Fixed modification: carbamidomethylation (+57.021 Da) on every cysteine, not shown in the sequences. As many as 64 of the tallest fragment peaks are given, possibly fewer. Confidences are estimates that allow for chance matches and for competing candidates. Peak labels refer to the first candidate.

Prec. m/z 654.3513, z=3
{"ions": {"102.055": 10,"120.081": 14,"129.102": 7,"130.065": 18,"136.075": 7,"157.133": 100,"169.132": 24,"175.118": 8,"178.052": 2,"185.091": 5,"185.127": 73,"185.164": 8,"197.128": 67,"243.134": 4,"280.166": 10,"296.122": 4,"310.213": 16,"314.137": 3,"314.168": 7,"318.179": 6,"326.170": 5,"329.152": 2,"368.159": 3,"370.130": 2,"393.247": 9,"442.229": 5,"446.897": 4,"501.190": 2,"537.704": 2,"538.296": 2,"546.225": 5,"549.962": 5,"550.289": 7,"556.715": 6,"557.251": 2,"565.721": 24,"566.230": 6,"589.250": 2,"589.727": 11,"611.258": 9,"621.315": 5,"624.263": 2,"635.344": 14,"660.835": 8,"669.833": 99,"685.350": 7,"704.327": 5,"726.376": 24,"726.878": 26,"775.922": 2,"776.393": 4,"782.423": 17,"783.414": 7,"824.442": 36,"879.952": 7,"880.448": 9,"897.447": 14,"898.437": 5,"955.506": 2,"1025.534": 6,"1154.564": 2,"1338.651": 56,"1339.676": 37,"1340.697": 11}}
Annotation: 102.055: immonium E; 120.081: immonium F; 136.075: immonium Y; 157.133: a2; 169.132: int PV-CO; 175.118: y1; 185.091: int PS; 185.127: b2; 197.128: int PV; 243.134: int LE; 310.213: int PVI; 314.168: b3; 318.179: y5(2+); 326.170: int EPV; 442.229: int PSEK; 538.296: y4; 549.962: y14(3+); 557.251: int PSEKD; 621.315: y10(2+); 635.344: y5; 660.835: y11-H2O(2+); 669.833: y11(2+); 726.376: y12(2+); 726.878: y12(2+) 13C; 775.922: y13(2+); 782.423: y6; 824.442: y14(2+); 879.952: y15-H2O(2+); 880.448: y15-NH3(2+); 897.447: y7; 1025.534: y8; 1154.564: y9; 1338.651: y11
Interpretation: ALEPVIPSEKDFPYTVR
Estimated probability: 99%
Elemental formula: C91H141N21O27 | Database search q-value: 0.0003 | Protein match: Polyribonucleotide nucleotidyltransferase (pnp, P50849) | Position in protein: 411-427 | Neutral mass: 1960.032 Da | Order taken from the database: A1-L2, Y14-V16

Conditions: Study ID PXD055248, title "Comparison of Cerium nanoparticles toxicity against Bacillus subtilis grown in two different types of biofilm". Source species: Bacillus subtilis. Peptides were generated by digestion with trypsin. Note that the instrument was Q Exactive.